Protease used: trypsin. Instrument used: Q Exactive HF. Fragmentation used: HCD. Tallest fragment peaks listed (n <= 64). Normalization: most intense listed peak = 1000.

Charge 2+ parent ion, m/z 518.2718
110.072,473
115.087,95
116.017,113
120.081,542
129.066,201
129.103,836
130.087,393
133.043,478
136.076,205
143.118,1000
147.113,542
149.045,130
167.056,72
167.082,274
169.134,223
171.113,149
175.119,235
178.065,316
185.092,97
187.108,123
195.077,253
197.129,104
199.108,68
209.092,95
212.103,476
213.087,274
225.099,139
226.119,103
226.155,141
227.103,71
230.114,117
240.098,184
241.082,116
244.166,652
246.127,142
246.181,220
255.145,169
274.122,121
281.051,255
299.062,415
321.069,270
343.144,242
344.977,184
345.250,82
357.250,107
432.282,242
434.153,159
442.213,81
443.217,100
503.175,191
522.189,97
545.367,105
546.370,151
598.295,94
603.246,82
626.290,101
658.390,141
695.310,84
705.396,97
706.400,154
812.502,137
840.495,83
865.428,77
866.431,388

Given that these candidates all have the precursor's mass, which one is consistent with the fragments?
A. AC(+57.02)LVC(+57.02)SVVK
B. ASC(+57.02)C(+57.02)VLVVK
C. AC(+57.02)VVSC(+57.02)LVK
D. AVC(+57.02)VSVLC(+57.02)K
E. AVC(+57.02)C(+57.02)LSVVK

Option E. The matched b and y ions number 4 for A, 3 for B, 3 for C, 4 for D and 8 for E.

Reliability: 0.99
Peaks accounted for: a2 = 143.118, y1-H2O = 129.103, y1 = 147.113, imm C(cam) = 133.043, y1-NH3 = 130.087, y4 = 432.282, y2 = 246.181, int(C(+57.02)C(+57.02)L) = 434.153, b2 = 171.113, y5 = 545.367, y6 = 705.396, y3 = 345.250, y7 = 865.428